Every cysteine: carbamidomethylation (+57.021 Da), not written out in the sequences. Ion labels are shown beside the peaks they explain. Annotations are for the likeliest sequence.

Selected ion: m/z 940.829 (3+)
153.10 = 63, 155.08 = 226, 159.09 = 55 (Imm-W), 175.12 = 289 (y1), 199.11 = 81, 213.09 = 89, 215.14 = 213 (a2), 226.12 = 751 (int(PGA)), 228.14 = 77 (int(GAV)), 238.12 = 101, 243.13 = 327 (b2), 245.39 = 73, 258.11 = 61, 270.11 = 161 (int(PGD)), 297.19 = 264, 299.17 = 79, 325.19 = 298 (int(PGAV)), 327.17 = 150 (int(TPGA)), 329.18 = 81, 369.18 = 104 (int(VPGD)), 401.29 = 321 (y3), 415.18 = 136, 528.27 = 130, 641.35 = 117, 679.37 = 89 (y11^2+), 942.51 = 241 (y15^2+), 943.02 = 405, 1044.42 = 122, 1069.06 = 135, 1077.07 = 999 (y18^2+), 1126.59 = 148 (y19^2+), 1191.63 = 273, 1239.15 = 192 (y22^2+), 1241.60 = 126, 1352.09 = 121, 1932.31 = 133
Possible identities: {"IETPGAVPGDVWLQVLSPCREDLIR": "90%"}
PTMs: only the fixed ones; Molecular formula: C125H202N34O38S; Share of listed intensity explained: 61%; Residues the ladder does not order: I1-E2, P4-A6, P8-D10, V11-Q14, V15-D22

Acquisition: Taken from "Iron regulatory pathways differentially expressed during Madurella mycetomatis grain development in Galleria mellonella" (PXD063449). Sample organism: Madurella mycetomatis. Sample conditions: strain: MM55; material: mycelia; treatment: iron limitation; time: 7 days; medium: iron-deplete yeast nitrogen base with glucose and glutamine, pH 6.5; extract: SDS lysate, FASP tryptic digest. Protease for the digest: trypsin. How were the spectra acquired? On Q Exactive, using HCD.